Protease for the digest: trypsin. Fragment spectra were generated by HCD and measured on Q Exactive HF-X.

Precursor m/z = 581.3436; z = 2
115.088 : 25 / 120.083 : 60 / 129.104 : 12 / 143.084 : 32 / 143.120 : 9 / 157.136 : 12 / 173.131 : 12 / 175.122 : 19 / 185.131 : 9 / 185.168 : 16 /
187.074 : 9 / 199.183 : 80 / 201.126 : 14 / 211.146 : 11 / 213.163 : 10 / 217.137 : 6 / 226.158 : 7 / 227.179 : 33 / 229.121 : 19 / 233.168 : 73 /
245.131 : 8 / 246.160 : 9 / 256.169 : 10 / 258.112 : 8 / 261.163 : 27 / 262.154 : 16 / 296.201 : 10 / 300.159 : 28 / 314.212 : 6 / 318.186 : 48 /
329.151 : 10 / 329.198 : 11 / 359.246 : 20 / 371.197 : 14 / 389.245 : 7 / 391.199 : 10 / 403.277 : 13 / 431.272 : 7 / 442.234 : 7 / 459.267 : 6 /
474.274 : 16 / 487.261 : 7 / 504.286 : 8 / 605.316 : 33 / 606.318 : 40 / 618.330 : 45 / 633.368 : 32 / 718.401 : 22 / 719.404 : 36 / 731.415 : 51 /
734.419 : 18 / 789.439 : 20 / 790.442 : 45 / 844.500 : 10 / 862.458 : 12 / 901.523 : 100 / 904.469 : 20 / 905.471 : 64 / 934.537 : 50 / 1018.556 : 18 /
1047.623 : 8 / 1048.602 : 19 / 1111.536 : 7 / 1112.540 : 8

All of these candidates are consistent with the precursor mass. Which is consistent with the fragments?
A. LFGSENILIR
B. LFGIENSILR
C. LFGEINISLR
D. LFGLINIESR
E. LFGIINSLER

It is D, LFGLINIESR.

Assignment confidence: 0.99
Peaks accounted for:
- imm. F, 120.08
- y1, 175.12
- a2, 233.17
- y2-NH3, 245.13
- b2, 261.16
- y2, 262.15
- b3, 318.19
- y3, 391.20
- a4, 403.28
- b4, 431.27
- y4-NH3, 487.26
- y4, 504.29
- y5, 618.33
- y6, 731.42
- y7, 844.50
- y8, 901.52
- y9, 1048.60